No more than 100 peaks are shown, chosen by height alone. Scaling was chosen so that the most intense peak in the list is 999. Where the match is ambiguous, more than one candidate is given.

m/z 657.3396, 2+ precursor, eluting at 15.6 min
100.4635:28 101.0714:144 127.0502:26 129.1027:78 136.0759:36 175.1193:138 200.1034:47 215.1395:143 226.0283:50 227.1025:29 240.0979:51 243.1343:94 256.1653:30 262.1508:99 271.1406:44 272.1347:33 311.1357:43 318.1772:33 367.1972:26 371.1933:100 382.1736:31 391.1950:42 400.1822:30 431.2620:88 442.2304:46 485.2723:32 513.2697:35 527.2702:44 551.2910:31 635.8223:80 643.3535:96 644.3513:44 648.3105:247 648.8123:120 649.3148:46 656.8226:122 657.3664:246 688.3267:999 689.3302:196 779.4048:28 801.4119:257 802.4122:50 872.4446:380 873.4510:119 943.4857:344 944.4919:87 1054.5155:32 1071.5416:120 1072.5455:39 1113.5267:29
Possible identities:
1. LEQAALPAEESR (confident)
Modified residues: none
Elemental formula: C55H92N16O21
Monoisotopic mass: 1312.6623 Da
Mass error: +1.8 ppm
Share of listed intensity explained: 69%
Bonds covered: 8 of 11
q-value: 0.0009
Species: Mus musculus
Order not fixed by the main ion series: L1-E2, P7-E9
Marked peaks:
Imm-Q 101.0714
y1 175.1193
internal QA 200.1034
a2 215.1395
b2 243.1343
internal AAL 256.1653
y2 262.1508
internal QAA 271.1406
b3 371.1933
y3 391.1950
internal EQAA 400.1822
b4 442.2304
a5 485.2723
b5 513.2697
y10-H2O++ 527.2702
y6 688.3267
y6 M+1 689.3302
y7 801.4119
y7 M+1 802.4122
y8 872.4446
y8 M+1 873.4510
y9 943.4857
y9 M+1 944.4919
y10-NH3 1054.5155
y10 1071.5416
y10 M+1 1072.5455

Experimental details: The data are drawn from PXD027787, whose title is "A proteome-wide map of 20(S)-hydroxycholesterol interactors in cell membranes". The sample was prepared from Mus musculus. Experimental condition: strain: NIH3T3; material: cell lysate; extract: biotinylated 20(S)-hydroxycholesterol probe pulldown. The enzyme used for digestion was trypsin. MS/MS fragmentation: HCD.